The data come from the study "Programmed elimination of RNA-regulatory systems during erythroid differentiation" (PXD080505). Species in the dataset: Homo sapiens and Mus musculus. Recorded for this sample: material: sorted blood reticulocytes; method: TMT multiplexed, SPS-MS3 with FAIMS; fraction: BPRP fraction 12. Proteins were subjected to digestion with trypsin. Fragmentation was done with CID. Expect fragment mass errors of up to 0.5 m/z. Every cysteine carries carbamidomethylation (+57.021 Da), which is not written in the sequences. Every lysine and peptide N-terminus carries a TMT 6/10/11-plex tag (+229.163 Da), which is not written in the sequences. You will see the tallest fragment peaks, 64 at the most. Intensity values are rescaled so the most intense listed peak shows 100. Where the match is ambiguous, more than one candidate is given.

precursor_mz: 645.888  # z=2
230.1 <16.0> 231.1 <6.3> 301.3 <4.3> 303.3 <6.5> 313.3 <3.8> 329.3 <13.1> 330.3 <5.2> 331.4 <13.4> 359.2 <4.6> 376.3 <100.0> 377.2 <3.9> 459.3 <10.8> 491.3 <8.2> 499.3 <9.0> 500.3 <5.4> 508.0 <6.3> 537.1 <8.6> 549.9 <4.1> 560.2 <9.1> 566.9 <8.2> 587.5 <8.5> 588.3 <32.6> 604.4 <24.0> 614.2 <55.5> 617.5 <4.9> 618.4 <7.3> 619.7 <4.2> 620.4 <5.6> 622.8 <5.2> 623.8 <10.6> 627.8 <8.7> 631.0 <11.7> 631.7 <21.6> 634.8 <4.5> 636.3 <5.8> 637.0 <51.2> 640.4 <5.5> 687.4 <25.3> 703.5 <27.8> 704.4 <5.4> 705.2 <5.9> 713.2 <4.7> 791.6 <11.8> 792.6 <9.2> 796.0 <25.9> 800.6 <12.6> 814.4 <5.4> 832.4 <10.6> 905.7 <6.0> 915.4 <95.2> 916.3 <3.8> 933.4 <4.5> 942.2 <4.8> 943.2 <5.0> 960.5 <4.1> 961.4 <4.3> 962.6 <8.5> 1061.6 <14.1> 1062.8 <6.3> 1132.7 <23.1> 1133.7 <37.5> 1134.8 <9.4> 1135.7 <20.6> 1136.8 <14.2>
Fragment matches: 376.3 (y1) | 915.4 (b6) | 637.0 (prec-H2O++) | 588.3 (b3) | 703.5 (y4) | 687.4 (b4) | 604.4 (y3) | 800.6 (b5) | 459.3 (b2) | 832.4 (y5) | 560.2 (a3) | 491.3 (y2) | 303.3 (a1) | 704.4 (y4 13C) | 359.2 (y1-NH3) | 960.5 (y6) | 377.2 (y1 13C) | 916.3 (b6 13C)
ID: TQEVLDK
Certainty: high
Chemical formula: C51[13C]8H101N11[15N]2O18
Monoisotopic mass: 1289.7597 Da
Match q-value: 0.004
Protein match: Long-chain-fatty-acid--CoA ligase 5 (Acsl5, Q8JZR0)
Residues: 511-517
Taxon: Mus musculus
Observed mass: 1289.761 Da